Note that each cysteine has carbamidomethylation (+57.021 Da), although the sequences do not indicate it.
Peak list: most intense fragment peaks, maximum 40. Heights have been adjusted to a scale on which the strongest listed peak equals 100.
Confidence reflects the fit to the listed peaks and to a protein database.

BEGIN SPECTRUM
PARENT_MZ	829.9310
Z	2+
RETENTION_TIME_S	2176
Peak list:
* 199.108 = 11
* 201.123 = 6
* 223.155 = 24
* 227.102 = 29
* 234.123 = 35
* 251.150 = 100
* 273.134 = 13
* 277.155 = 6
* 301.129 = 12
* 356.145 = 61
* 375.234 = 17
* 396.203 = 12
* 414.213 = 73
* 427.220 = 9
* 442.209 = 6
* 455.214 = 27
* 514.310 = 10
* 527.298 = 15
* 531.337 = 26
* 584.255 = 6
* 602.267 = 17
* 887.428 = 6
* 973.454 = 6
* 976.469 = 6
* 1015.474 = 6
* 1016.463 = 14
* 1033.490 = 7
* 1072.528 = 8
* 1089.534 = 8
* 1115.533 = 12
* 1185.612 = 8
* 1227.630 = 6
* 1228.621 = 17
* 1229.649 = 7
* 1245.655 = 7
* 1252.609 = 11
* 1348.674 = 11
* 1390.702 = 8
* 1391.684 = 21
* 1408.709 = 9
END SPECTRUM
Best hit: LHYLVEEEDRLSR
Chance of being right: 0.99
Other possibilities: none close
Share of listed intensity explained: 62%
Bond coverage: 6 of 12
Protein match: Uncharacterized protein (LMXM_30_1680, E9B1W8)
Order taken from the database: L1-H2, E6-D9, L11-R13
Ions assigned: b2 (251.15); b3 (414.21); y4 (531.34); a2 (223.16); y11-NH3 (1391.68); y3 (375.23); y10-NH3 (1228.62); b4 (527.30); y8-NH3 (1016.46); int. HY-CO (273.13); y9-NH3 (1115.53); int. HY (301.13); b3-H2O (396.20); y4-NH3 (514.31); y11 (1408.71); y11-H2O (1390.70); y10 (1245.66); y8 (1033.49); y10-H2O (1227.63); y7-NH3 (887.43); int. LS (201.12); int. YL (277.16); y8-H2O (1015.47)

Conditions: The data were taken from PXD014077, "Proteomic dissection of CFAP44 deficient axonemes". The biological material was derived from Leishmania mexicana MHOM/GT/2001/U1103. The study asks how loss of the axonemal protein CFAP44 changes the protein composition of the Leishmania mexicana flagellar axoneme. Flagellar skeletons were purified from CFAP44 knockout promastigotes and the parental Cas9 T7 line and compared by label-free quantitative proteomics. Conditions of this sample: strain: MHOM/GT/2001/U1103 Cas9 T7; material: flagellar skeletons (axonemes) of promastigotes; genotype: parental (Cas9 T7); extract: detergent- and salt-insoluble flagellar skeleton fraction. The proteins had been digested by trypsin. Instrument used: Q Exactive. Fragmentation used: HCD.